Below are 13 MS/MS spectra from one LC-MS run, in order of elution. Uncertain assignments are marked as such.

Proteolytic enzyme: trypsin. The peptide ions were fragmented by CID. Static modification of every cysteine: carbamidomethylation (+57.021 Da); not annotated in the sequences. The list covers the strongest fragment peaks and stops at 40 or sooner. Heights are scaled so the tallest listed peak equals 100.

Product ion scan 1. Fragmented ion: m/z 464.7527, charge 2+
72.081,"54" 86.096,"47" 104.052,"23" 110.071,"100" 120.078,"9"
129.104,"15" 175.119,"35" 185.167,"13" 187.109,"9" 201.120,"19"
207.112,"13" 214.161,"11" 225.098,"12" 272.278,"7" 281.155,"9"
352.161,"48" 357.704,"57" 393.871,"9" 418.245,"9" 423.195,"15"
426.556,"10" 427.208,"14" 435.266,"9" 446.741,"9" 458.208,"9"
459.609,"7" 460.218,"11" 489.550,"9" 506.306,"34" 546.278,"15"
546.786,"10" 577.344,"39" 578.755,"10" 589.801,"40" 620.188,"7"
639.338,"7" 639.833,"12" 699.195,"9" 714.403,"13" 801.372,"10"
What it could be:
1) (fo)-SVHAAFIR [85%]
2) another sequence or form [15%]
Error: -1.9 ppm
Identified fragments: imm V at 72.081 | imm L/I at 86.096 | imm H at 110.071 | imm F at 120.078 | y1 at 175.119 | a2 at 187.109 | b3 at 352.161 | y6^2+ at 357.704 | y3-NH3 at 418.245 | b4 at 423.195 | internal-HAAF at 427.208 | y3 at 435.266 | y4 at 506.306 | y5 at 577.344 | y6 at 714.403

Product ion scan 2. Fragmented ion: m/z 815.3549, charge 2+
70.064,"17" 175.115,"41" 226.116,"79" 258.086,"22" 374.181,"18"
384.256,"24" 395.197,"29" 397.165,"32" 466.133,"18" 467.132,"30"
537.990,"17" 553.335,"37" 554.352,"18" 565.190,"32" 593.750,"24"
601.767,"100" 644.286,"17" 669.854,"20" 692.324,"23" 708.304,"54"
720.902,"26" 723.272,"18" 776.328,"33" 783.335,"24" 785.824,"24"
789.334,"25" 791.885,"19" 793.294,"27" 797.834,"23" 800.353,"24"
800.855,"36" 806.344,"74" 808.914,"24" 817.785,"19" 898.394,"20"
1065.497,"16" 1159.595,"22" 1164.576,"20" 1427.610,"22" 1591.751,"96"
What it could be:
1) GSAPDVPMQNYGSLR, carrying a calcium ion in place of two protons (+37.947 Da) at an undetermined site [30%]
2) another sequence or form [70%]
Identified fragments: imm P at 70.064 | y1 at 175.115 | b5 at 466.133 | b6 at 565.190 | y6-NH3 at 692.324 | b8 at 793.294 | prec-H2O^2+ at 806.344 | y9 at 1065.497 | y10 at 1164.576

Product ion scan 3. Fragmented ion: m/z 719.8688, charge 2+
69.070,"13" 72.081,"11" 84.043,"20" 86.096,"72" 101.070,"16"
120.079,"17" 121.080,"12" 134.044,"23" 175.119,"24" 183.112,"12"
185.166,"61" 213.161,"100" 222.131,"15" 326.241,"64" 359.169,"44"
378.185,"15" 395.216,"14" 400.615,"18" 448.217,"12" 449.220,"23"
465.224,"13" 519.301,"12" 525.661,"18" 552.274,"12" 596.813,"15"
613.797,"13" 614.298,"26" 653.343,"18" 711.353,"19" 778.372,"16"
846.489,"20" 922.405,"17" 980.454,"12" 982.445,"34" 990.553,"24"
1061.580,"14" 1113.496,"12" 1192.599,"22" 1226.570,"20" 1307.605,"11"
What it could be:
1) IVLMPVHTDADID [55%]
2) another sequence or form [45%]
Identified fragments: imm V at 72.081 | imm L/I at 86.096 | y1 at 134.044 | a2 at 185.166 | b2 at 213.161 | b3 at 326.241 | internal-MPVH at 465.224 | b11^2+ at 596.813 | y11^2+ at 613.797 | b12^2+ at 653.343 | prec-NH3^2+ at 711.353 | y9 at 982.445 | y10 at 1113.496 | b11 at 1192.599 | y11 at 1226.570 | y12-H2O at 1307.605

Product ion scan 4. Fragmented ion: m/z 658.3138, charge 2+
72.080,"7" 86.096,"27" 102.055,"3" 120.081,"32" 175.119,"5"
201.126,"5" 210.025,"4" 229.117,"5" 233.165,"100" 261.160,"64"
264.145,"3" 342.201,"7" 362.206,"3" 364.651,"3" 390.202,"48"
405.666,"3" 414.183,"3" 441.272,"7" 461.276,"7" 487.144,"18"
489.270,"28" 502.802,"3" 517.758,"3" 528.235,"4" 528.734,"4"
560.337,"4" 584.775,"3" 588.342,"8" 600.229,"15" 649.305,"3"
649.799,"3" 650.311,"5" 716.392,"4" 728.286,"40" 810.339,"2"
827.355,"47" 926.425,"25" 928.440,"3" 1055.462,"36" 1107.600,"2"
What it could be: not identified

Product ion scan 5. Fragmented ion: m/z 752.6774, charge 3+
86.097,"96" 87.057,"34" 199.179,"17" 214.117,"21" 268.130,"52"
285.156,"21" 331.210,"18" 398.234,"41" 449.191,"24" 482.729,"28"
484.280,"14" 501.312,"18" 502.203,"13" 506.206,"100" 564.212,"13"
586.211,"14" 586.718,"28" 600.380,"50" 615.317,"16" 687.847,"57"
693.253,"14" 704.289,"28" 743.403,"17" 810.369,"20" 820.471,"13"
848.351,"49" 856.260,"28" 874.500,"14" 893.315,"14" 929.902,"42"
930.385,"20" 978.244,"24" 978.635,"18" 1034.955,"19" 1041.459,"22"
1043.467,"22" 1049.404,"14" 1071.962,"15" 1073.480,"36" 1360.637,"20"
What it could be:
1) IGNIYAPEDCPDLCVNIVR with a potassium ion in place of a proton (+37.956 Da); the site is not settled [40%]
2) another sequence or form [60%]
Identified fragments: imm L/I at 86.097 | internal-VN at 214.117 | b3-NH3 at 268.130 | b3 at 285.156 | b4 at 398.234 | y4-NH3 at 484.280 | y4 at 501.312 | y5 at 600.380 | b6-NH3 at 615.317 | y14^2+ at 848.351 | y15^2+ at 929.902 | y17-NH3^2+ at 1034.955 | y17^2+ at 1043.467 | y18^2+ at 1071.962 | y11 at 1360.637

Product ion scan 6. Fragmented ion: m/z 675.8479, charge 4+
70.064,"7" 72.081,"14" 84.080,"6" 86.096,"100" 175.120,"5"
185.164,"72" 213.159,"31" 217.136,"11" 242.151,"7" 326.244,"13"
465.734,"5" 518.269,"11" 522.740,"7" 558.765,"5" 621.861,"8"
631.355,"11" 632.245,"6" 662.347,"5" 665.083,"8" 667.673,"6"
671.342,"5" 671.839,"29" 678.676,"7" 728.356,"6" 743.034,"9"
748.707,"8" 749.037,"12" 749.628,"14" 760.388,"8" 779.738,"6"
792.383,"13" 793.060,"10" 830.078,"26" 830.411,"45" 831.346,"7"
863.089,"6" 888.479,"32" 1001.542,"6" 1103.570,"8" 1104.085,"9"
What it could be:
1) IVLMPVHTDADIDKIQLEIQAGSR with a calcium ion in place of two protons (+37.947 Da); the site is not settled [40%]
2) another sequence or form [60%]
Identified fragments: imm P at 70.064 | imm V at 72.081 | imm K-NH3 at 84.080 | imm L/I at 86.096 | y1 at 175.120 | a2 at 185.164 | b2 at 213.159 | internal-IQ at 242.151 | b3 at 326.244 | y5 at 518.269 | y11^2+ at 621.861 | y6 at 631.355 | prec-H2O^4+ at 671.342 | y20^3+ at 748.707 | y20^3+ iso1 at 749.037 | y7 at 760.388 | y21^3+ at 792.383 | y22^3+ at 830.078 | y22^3+ iso1 at 830.411 | y23^3+ at 863.089 | y9 at 1001.542

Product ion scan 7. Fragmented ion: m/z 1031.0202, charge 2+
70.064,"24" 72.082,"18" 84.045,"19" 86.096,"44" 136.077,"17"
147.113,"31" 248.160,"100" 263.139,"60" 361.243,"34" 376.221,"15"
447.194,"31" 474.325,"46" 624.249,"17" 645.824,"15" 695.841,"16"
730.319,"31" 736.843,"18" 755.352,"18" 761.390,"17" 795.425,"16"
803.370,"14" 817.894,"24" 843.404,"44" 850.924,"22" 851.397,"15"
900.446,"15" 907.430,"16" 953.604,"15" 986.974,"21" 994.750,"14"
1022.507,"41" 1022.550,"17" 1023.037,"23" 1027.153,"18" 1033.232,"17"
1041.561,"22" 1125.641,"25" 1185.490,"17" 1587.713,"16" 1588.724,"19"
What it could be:
1) VYLMNSPNTVFPSDIITK and a sodium ion in place of a proton (+21.982 Da), position not fixed by the fragments [40%]
2) another sequence or form [60%]
Identified fragments: imm P at 70.064 | imm V at 72.082 | imm L/I at 86.096 | imm Y at 136.077 | y1 at 147.113 | y2 at 248.160 | b2 at 263.139 | y3 at 361.243 | b3 at 376.221 | y4 at 474.325 | y7 at 795.425 | y15^2+ at 843.404 | prec-NH3^2+ at 1022.507 | y9 at 1041.561 | b14 at 1587.713 | b14 iso1 at 1588.724

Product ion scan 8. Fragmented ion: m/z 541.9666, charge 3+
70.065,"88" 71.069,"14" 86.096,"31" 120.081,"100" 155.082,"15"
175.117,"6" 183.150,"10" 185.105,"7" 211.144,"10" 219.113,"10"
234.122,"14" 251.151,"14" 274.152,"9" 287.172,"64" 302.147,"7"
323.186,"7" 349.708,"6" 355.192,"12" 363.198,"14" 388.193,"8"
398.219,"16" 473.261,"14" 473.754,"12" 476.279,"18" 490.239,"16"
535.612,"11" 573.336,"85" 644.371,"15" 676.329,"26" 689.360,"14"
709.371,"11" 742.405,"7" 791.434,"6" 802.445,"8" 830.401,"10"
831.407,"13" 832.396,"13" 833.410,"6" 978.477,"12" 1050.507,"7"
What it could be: no reliable match

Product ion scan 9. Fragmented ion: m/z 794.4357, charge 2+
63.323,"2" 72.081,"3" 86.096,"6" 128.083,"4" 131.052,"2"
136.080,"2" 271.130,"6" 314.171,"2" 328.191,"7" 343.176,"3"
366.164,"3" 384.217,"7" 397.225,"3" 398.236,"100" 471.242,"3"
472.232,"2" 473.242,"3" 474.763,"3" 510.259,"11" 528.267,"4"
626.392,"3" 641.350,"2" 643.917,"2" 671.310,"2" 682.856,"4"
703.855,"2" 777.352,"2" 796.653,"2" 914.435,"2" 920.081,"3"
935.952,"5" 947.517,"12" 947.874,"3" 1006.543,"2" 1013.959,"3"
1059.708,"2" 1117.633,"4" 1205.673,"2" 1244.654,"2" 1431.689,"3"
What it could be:
1) (fo)-LEISGLPENAYLLK [40%]
2) another sequence or form [60%]
Identified fragments: imm L/I at 86.096 | b2 at 271.130 | b3 at 384.217 | b4 at 471.242 | b5-H2O at 510.259 | b5 at 528.267 | b6 at 641.350 | y8 at 947.517 | y10 at 1117.633

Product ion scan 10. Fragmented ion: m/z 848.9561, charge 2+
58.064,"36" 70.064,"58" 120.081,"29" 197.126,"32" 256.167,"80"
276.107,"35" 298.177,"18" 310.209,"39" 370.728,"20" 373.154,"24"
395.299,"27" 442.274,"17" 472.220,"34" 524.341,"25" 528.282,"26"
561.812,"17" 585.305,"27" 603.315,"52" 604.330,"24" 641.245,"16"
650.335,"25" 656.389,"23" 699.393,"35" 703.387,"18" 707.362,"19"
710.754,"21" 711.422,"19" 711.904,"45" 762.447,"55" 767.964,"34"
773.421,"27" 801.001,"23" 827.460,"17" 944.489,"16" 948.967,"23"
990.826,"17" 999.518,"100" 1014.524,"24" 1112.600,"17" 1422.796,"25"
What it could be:
1) (carb)-MTPVLLPEAVPDIMK [40%]
2) another sequence or form [60%]
Identified fragments: imm P at 70.064 | internal-TPV at 298.177 | b3 at 373.154 | b4 at 472.220 | b5 at 585.305 | y5 at 603.315 | y7 at 773.421 | y9 at 999.518 | y10 at 1112.600

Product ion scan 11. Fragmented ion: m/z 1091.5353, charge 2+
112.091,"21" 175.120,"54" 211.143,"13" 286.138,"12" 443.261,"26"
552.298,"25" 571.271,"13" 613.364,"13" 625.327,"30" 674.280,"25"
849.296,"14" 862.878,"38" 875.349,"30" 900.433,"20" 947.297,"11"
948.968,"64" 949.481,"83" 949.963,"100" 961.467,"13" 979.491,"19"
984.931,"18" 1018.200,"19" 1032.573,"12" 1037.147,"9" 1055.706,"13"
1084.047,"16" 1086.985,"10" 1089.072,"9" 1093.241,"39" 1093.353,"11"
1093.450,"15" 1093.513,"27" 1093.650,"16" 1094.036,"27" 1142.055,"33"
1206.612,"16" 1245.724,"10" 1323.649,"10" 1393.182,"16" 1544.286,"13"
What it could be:
1) VADPIEVGIAAEGLQEMFVR with a potassium ion in place of a proton (+37.956 Da); the site is not settled [40%]
2) another sequence or form [60%]
Identified fragments: y1 at 175.120 | b3 at 286.138 | y4 at 552.298 | b6 at 625.327 | y16^2+ at 900.433 | y17^2+ at 948.968 | y8 at 979.491

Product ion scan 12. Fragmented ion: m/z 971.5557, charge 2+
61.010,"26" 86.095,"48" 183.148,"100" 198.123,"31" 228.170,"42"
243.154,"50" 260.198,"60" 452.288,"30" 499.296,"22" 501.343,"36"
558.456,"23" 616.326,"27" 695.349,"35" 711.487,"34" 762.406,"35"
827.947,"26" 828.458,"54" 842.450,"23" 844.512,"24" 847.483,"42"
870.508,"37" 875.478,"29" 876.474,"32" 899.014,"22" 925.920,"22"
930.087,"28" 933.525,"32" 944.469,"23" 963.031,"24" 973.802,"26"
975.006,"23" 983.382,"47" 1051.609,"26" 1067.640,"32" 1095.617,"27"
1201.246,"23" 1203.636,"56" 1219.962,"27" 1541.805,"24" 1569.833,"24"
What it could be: none found

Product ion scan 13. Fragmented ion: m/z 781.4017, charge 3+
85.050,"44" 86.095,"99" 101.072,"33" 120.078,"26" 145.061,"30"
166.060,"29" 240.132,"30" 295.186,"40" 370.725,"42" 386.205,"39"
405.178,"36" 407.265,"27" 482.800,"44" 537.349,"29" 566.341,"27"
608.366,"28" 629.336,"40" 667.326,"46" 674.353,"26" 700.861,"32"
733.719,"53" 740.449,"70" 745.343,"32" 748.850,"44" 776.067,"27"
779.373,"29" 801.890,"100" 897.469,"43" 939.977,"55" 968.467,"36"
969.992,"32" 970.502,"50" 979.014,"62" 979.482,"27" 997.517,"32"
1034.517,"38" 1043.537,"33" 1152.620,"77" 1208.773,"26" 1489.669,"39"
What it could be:
1) GSLQYQFGSELLQLPVHLFK plus a potassium ion in place of a proton (+37.956 Da), site not determined [40%]
2) another sequence or form [60%]
Identified fragments: imm L/I at 86.095 | imm Q at 101.072 | imm F at 120.078 | b2 at 145.061 | b3-H2O at 240.132 | y6^2+ at 370.725 | b4 at 386.205 | y3 at 407.265 | y6 at 740.449 | y15^2+ at 897.469 | b17^2+ at 968.467 | y16-H2O^2+ at 969.992 | y16-NH3^2+ at 970.502 | y16^2+ at 979.014 | y17-NH3^2+ at 1034.517 | b13 at 1489.669